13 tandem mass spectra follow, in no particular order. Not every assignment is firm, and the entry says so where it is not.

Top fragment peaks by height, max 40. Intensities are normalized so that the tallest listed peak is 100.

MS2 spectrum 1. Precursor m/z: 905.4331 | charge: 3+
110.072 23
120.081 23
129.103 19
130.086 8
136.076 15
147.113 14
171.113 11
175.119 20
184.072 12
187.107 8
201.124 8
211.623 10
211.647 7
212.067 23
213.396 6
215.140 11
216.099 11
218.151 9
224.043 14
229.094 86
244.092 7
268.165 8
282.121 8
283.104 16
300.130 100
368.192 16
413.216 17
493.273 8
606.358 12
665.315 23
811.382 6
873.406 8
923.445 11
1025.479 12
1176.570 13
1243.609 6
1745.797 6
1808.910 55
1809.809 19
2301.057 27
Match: NNAILELHPGAGGTESQDW[Dioxidation]GSM[Oxidation]LLR
Conf.: 0.35
Not ruled out: n/a
Observed mass: 2713.277 Da
Marked peaks: {"300.130": "b3", "229.094": "b2", "110.072": "H immonium", "212.067": "b2-NH3", "175.119": "y1", "1809.809": "y17", "413.216": "b4", "283.104": "b3-NH3", "1176.570": "y10-CH4SO", "1025.479": "y8", "216.099": "internal SQ", "282.121": "b3-H2O", "244.092": "internal QD", "1243.609": "y23^2+"}

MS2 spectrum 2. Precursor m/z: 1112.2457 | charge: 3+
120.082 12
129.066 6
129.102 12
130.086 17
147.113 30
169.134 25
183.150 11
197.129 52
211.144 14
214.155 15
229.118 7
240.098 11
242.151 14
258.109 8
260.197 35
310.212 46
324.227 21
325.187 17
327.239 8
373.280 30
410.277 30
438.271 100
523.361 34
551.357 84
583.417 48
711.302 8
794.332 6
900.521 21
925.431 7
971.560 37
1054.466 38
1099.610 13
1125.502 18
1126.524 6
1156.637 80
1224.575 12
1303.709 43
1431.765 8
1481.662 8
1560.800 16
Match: AGIPVIPGSDGPAETLEAVEQFGQAN[Ammonia-loss]GYPIIIK
Conf.: 0.40
Not ruled out: n/a
Observed mass: 3333.715 Da
Marked peaks: {"438.271": "b5", "551.357": "b6", "1156.637": "y11", "197.129": "internal PV", "583.417": "y5", "310.212": "internal IPV", "1303.709": "y12", "971.560": "y9", "260.197": "y2", "523.361": "a6", "410.277": "a5", "147.113": "y1", "373.280": "y3", "169.134": "internal PV-CO", "324.227": "internal PII", "900.521": "y8", "130.086": "y1-NH3", "1560.800": "y14", "214.155": "a3", "242.151": "b3", "211.144": "internal IP", "1099.610": "y10", "120.082": "F immonium", "129.102": "y1-H2O", "240.098": "internal EQ-H2O", "183.150": "internal IP-CO", "1431.765": "y13", "258.109": "internal EQ", "229.118": "internal VE", "129.066": "b2"}

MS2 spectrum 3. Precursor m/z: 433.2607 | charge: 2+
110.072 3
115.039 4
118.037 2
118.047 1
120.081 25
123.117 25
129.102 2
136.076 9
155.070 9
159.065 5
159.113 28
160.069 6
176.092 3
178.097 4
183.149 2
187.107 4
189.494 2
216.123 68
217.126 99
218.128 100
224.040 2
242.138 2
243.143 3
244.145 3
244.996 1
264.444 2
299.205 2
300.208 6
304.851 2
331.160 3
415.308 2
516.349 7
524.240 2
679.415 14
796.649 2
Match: SVYTILR[Methyl]
Conf.: 0.40
Not ruled out: n/a
Observed mass: 864.507 Da
Marked peaks: {"159.113": "a2", "679.415": "y5", "136.076": "Y immonium", "516.349": "y4", "187.107": "b2", "415.308": "y3"}

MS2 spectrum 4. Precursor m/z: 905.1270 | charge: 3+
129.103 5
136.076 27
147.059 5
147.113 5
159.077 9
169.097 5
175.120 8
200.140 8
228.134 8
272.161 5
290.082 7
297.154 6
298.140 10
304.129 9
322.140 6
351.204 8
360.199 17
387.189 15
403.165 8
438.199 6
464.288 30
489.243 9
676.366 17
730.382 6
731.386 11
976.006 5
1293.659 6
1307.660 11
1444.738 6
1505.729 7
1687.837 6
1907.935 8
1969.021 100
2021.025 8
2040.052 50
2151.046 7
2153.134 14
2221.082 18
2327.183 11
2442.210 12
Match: TGIDC[+71.0371]LAPALGSVHGPYKGEPN[+0.9840]LGFK
Conf.: 0.90
Not ruled out: n/a
From protein: Probable fructose-bisphosphate aldolase (fbaA, P13243); Location: 168-193; Protein's organism: Bacillus subtilis; Observed mass: 2712.359 Da
Marked peaks: {"1969.021": "y19", "2040.052": "y20", "464.288": "y4", "136.076": "Y immonium", "676.366": "y6", "387.189": "b4", "2153.134": "y21", "2442.210": "y23", "1307.660": "y12", "2327.183": "y22", "159.077": "b2", "351.204": "y3", "403.165": "internal IDC[+71.0371]", "290.082": "internal DC[+71.0371]", "1444.738": "y13", "1687.837": "y16", "129.103": "y1-H2O", "272.161": "b3", "169.097": "internal AP", "147.113": "y1", "976.006": "y19-H2O^2+"}

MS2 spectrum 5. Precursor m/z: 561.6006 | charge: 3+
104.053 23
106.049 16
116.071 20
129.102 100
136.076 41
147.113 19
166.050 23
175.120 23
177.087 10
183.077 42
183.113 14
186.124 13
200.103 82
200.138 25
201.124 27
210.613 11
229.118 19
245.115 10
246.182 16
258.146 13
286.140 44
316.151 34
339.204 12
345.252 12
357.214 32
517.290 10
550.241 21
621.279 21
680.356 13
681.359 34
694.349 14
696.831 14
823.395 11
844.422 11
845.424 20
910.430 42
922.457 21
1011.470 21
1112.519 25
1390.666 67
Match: AQVE[Methyl]ETTSEFDREK
Conf.: 0.80
Not ruled out: AQVEE[Methyl]TTSEFDREK, probability 0.10
From protein: Chaperonin GroEL (groEL, P28598); Location: 349-362; Protein's organism: Bacillus subtilis; Observed mass: 1681.780 Da
Marked peaks for the leading candidate: {"129.102": "y1-H2O", "200.103": "b2", "183.077": "b2-NH3", "910.430": "y7", "1112.519": "y9", "621.279": "y10^2+", "1011.470": "y8", "147.113": "y1", "694.349": "y5", "258.146": "y2-H2O", "823.395": "y6"}

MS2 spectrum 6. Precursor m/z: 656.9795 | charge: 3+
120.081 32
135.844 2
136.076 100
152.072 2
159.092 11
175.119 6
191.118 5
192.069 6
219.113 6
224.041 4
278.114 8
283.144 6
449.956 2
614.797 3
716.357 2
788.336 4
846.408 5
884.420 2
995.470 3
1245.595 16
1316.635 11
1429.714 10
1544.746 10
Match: unidentified
Observed mass: 1967.917 Da

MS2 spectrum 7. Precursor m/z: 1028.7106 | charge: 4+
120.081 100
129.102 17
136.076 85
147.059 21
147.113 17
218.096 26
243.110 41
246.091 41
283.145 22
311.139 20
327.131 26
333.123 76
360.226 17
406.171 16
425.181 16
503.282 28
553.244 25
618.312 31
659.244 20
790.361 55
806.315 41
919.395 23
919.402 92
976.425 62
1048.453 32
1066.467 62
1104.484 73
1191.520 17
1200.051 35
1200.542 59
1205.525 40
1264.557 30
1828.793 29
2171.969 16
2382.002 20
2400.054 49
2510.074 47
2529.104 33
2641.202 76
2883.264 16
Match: C[+71.0371]ASPNDFIFYNQLEGGNGSVVHSGDNLTGAGEGDDE[+14.0157]NVK
Conf.: 0.40
Not ruled out: n/a
Observed mass: 4110.813 Da
Marked peaks: {"120.081": "F immonium", "919.402": "y8", "136.076": "Y immonium", "2641.202": "y27", "333.123": "b3", "1104.484": "y11", "976.425": "y9", "1066.467": "b9", "790.361": "y7", "246.091": "b2", "243.110": "internal NQ", "806.315": "b7", "1205.525": "y12", "1200.051": "y25^2+", "1048.453": "b9-H2O", "618.312": "y5", "1264.557": "y26^2+", "1828.793": "y18", "503.282": "y4", "327.131": "internal PND", "218.096": "a2", "553.244": "internal FYNQ", "919.395": "b8", "283.145": "internal FY-CO", "147.059": "a1", "659.244": "b6", "311.139": "internal FY", "129.102": "y1-H2O", "147.113": "y1", "1191.520": "y25-NH3^2+", "360.226": "y3", "406.171": "internal YNQ", "425.181": "internal FYN"}

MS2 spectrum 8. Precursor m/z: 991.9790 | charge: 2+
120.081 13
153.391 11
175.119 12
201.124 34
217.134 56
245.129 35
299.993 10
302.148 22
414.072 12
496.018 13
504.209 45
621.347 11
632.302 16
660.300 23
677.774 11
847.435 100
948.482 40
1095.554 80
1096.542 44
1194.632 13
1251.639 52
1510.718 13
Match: EVPFGSDGVFTPEGFVE[Methyl]R
Conf.: 0.30
Not ruled out: EVPFGSDGVFTPE[Methyl]GFVER, probability 0.05
Observed mass: 1981.943 Da
Marked peaks for the leading candidate: {"847.435": "y7", "1095.554": "y9", "217.134": "internal PF-CO", "1251.639": "y11", "504.209": "internal PFGSD", "948.482": "y8", "245.129": "internal PF", "201.124": "a2", "120.081": "F immonium", "1510.718": "y14", "1194.632": "y10", "175.119": "y1", "621.347": "y5"}

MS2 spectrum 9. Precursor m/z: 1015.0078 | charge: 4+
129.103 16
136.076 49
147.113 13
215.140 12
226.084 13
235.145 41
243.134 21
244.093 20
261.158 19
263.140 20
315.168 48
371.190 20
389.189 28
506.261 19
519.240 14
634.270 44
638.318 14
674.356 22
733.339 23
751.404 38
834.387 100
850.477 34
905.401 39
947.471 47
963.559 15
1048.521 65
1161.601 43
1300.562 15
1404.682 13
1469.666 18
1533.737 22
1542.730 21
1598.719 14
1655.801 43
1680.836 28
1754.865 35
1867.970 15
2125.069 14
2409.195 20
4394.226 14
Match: VYGDDGGQLPPKEADIVIEQVNAIENELTITVDEENK selected as M+2
Conf.: 0.95
Not ruled out: n/a
Formula: C175H280N44O66; Monoisotopic mass: 4053.9906 Da; From protein: Phosphoglucomutase (pgcA, P18159); Location: 157-193; Protein's organism: Bacillus subtilis; Observed mass: 4056.002 Da (M+2 peak)
Marked peaks: {"834.387": "y7", "1048.521": "y9", "136.076": "Y immonium", "947.471": "y8", "634.270": "y5", "1161.601": "y10", "1655.801": "b16", "235.145": "a2", "905.401": "b9", "1754.865": "b17", "733.339": "y6", "1533.737": "y13", "243.134": "internal IE", "1542.730": "b15", "263.140": "b2", "244.093": "internal EN", "2409.195": "b23", "261.158": "y2", "129.103": "y1-H2O", "1867.970": "b18", "638.318": "internal PPKEAD", "519.240": "y4", "2125.069": "b20", "147.113": "y1", "1404.682": "y12", "226.084": "internal EN-H2O", "215.140": "internal LT"}

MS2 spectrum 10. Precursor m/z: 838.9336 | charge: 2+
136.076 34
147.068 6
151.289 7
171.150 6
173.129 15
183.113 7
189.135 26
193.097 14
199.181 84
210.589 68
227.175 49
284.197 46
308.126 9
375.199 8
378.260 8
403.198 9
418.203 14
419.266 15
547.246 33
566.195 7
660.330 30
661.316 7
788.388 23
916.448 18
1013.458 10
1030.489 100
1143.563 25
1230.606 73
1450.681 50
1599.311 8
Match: LLGYSINQQIENDR[Methyl]
Conf.: 0.80
Not ruled out: LLGYSINQQIEND[Methyl]R, probability 0.05
From protein: Global transcriptional regulator CodY (codY, P39779); Location: 48-61; Protein's organism: Bacillus subtilis; Observed mass: 1675.853 Da
Marked peaks for the leading candidate: {"1030.489": "y8", "199.181": "a2", "1230.606": "y10", "1450.681": "y12", "227.175": "b2", "284.197": "b3", "136.076": "Y immonium", "547.246": "y4", "660.330": "y5", "189.135": "y1", "1143.563": "y9", "788.388": "y6", "916.448": "y7", "418.203": "y3", "1013.458": "y8-NH3"}

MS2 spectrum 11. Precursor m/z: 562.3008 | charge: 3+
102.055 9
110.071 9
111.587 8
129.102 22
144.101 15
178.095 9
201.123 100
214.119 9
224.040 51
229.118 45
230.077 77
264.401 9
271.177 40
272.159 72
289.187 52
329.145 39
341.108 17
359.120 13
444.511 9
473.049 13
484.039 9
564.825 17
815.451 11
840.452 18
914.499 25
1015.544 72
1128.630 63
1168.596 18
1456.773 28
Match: unknown
Observed mass: 1683.881 Da

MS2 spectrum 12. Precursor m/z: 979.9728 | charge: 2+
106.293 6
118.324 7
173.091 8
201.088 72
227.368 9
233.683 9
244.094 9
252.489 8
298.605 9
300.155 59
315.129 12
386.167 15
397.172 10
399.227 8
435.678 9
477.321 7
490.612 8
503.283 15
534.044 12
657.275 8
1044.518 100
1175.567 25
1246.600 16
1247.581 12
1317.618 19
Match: GE[Methyl]VVNEAAMPDLTDDQLK
Conf.: 0.40
Not ruled out: n/a
Observed mass: 1957.931 Da
Marked peaks: {"1044.518": "y9", "201.088": "b2", "300.155": "b3", "1175.567": "y10", "1317.618": "y12", "1246.600": "y11", "503.283": "y4", "386.167": "internal NEAA", "315.129": "internal NEA", "244.094": "internal NE", "173.091": "a2", "399.227": "b4", "657.275": "internal PDLTDD"}

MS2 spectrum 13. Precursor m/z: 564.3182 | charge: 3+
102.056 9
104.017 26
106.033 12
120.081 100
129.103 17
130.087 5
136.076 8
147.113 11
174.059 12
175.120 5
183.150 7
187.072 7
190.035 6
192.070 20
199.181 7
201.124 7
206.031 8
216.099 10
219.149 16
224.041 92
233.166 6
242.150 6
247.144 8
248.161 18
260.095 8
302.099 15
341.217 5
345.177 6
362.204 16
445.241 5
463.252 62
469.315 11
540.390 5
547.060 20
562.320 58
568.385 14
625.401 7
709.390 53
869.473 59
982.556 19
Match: no confident match
Observed mass: 1689.933 Da

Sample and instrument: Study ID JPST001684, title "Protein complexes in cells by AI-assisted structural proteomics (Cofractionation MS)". The sample originates from Bacillus subtilis subsp. subtilis str. 168. The digest was prepared with trypsin. The peptides were measured on Q Exactive.